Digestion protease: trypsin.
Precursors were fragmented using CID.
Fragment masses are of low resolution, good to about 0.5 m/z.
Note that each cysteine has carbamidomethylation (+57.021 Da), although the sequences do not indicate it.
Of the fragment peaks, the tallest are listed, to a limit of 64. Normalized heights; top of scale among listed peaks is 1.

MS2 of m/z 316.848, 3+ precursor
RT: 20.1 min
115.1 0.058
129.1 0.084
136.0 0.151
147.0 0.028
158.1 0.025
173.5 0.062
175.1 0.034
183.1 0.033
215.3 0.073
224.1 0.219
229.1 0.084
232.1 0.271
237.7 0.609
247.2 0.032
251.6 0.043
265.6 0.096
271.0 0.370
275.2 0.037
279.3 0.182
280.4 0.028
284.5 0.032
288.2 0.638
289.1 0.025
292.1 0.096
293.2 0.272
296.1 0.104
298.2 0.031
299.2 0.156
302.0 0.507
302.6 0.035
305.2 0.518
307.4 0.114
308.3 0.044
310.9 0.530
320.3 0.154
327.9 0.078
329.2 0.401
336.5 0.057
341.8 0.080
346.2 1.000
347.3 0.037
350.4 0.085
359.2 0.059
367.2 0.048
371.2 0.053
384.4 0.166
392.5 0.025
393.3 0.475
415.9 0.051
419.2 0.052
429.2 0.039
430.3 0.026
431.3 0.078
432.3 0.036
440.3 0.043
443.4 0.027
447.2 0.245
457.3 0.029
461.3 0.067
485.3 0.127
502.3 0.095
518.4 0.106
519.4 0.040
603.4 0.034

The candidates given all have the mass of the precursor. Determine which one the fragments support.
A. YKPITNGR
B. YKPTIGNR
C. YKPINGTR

YKPITNGR, candidate A.

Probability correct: 99%
Interpreted peaks: 136.0 [imm. Y], 158.1 [y1-NH3], 175.1 [y1], 224.1 [y4++], 232.1 [y2], 275.2 [b2-NH3], 292.1 [b2], 293.2 [b5-H2O++], 302.0 [b5++], 310.9 [p-H2O+++], 320.3 [y6-H2O++], 329.2 [y6++], 346.2 [y3], 350.4 [b6-H2O++], 359.2 [b6++], 371.2 [b3-H2O], 393.3 [y7++], 447.2 [y4], 485.3 [b4-NH3], 502.3 [b4], 603.4 [b5]